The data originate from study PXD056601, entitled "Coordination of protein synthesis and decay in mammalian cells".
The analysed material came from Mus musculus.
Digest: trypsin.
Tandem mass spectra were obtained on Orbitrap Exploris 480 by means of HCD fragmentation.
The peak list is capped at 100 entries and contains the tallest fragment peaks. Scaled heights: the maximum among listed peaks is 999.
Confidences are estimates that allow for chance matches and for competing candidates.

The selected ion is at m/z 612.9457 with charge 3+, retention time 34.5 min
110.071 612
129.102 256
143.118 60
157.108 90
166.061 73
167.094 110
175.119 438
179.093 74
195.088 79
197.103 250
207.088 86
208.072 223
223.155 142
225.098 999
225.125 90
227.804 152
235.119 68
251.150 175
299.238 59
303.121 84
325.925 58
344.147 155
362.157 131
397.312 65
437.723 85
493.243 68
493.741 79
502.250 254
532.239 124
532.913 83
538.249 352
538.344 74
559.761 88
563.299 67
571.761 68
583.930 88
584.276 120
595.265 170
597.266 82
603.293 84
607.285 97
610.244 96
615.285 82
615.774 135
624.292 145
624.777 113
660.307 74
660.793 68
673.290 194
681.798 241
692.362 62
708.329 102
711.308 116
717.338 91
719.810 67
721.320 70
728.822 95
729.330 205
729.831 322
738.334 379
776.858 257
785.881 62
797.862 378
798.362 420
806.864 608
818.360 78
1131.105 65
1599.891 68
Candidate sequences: {"SHHLDEDEERERER": "99%"}
PTMs: none | Chemical formula: C72H113N27O30 | Calculated mass: 1835.8147 Da | Intensity explained: 66% | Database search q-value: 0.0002 | Source protein: BTB/POZ domain-containing adapter for CUL3-mediated RhoA degradation protein 3 (Kctd10, Q922M3) | Location: 282-295 | Taxon: Mus musculus | Neutral mass: 1835.815 Da | Residues the ladder does not order: E9-R10, E11-E13
Peak labels: 110.071 (H immonium), 157.108 (y1-H2O), 175.119 (y1), 197.103 (a2), 207.088 (b2-H2O), 223.155 (internal HL-CO), 225.098 (b2), 251.150 (internal HL), 344.147 (b3-H2O), 362.157 (b3), 437.723 (y6 2+), 493.243 (y7-H2O 2+), 493.741 (y7-NH3 2+), 502.250 (y7 2+), 538.249 (y12 3+), 559.761 (y8 2+), 583.930 (y13 3+), 615.285 (y9-H2O 2+), 615.774 (y9-NH3 2+), 624.292 (y9 2+), 624.777 (b10 2+), 673.290 (y10-NH3 2+), 681.798 (y10 2+), 729.330 (y11-H2O 2+), 729.831 (y11-NH3 2+), 738.334 (y11 2+), 797.862 (y12-H2O 2+), 798.362 (y12-NH3 2+), 806.864 (y12 2+)